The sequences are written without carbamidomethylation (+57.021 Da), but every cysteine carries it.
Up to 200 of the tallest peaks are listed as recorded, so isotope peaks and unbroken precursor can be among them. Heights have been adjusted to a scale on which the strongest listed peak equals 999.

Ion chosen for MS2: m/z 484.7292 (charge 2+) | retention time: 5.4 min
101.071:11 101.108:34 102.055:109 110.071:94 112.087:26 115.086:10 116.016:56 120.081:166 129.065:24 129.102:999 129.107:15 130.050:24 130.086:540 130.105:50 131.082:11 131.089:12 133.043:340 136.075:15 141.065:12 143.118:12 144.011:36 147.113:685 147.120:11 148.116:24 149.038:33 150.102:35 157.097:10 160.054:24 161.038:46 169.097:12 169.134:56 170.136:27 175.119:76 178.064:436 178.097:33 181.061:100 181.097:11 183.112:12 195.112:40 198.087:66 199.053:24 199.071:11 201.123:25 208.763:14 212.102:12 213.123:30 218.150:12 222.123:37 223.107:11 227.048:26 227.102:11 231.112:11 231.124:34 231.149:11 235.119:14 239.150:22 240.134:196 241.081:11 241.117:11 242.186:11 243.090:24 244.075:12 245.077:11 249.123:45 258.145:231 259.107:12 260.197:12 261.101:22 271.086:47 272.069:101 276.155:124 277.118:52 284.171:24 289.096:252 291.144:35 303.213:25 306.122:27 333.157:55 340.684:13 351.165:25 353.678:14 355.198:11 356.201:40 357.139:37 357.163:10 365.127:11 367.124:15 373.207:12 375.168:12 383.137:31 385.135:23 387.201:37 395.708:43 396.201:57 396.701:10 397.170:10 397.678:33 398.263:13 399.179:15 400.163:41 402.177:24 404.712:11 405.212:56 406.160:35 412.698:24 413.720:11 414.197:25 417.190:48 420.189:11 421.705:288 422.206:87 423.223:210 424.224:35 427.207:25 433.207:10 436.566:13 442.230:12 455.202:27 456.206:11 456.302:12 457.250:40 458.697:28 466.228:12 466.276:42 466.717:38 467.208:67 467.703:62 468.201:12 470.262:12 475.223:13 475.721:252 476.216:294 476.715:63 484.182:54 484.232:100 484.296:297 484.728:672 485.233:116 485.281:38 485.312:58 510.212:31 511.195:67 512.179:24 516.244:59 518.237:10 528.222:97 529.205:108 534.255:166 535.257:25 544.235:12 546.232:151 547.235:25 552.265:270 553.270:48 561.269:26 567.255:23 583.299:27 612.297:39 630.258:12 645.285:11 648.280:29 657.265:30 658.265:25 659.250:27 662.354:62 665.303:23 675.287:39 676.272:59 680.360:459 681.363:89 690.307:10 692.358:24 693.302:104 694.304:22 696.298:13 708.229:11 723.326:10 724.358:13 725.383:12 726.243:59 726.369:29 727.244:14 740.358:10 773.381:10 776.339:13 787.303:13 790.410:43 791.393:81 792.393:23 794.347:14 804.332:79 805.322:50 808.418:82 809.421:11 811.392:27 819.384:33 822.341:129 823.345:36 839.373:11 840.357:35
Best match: CQKEFEK
Reliability: 99%
PTMs: only the fixed ones | Matched intensity: 63% | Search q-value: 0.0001 | Order not shown by the fragments: none
Peaks accounted for: y(1) at 147.113, y(2) at 276.155, y(3) at 423.223, y(4) at 552.265, y(5) at 680.360, y(5)^2 at 340.684, y(6) at 808.418, y(6)^2 at 404.712, b(2) at 289.096, b(3) at 417.190, b(4) at 546.232, b(5) at 693.302, b(6) at 822.341, y(1)-18 at 129.102, y(1)-17 at 130.086, y(2)-18 at 258.145, y(3)-18 at 405.212, y(4)-18 at 534.255, y(5)-18 at 662.354, y(6)-18 at 790.410, y(6)-17 at 791.393, y(6)-18^2 at 395.708, y(6)-17^2 at 396.201, b(2)-18 at 271.086, b(2)-17 at 272.069, b(3)-18 at 399.179, b(3)-17 at 400.163, b(4)-18 at 528.222, b(4)-17 at 529.205, b(5)-18 at 675.287, b(5)-17 at 676.272, b(6)-18 at 804.332, b(6)-17 at 805.322, a(1) at 133.043, a(2) at 261.101, a(4) at 518.237, a(5) at 665.303, a(6) at 794.347, prec-18^2 at 475.721, prec-17^2 at 476.216, prec^2 at 484.728, int. EF-28 at 249.123, int. EF-18 at 259.107, int. EF at 277.118, int. EFE at 406.160, imm(Q) at 101.071, imm(K) at 101.108, imm(E) at 102.055, imm(F) at 120.081, y(1)-17 isotope at 131.089, y(1) isotope at 148.116, y(6)-17^2 isotope at 396.701, y(3) isotope at 424.224, prec-17^2 isotope at 476.715, prec^2 isotope at 485.233, y(4)-18 isotope at 535.257, b(4) isotope at 547.235, y(4) isotope at 553.270, y(5) isotope at 681.363, b(5) isotope at 694.304, y(6)-17 isotope at 792.393, y(6) isotope at 809.421, b(6) isotope at 823.345

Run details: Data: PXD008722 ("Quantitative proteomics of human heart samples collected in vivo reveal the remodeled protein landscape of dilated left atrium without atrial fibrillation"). Species sampled: Homo sapiens. Deep label-free proteomics of cardiac biopsies taken during mitral valve surgery from patients with mitral valve regurgitation and dilated left atrium but no atrial fibrillation, comparing right atrium, left atrium and left ventricle. These runs cover only right atrial biopsies from three individuals, each pre-fractionated into 12 high-pH fractions. Experimental condition: material: right atrium biopsy; clinical group: mitral valve regurgitation; fraction: 4. The protease here was trypsin. Fragmentation was carried out by HCD, with Q Exactive as the instrument.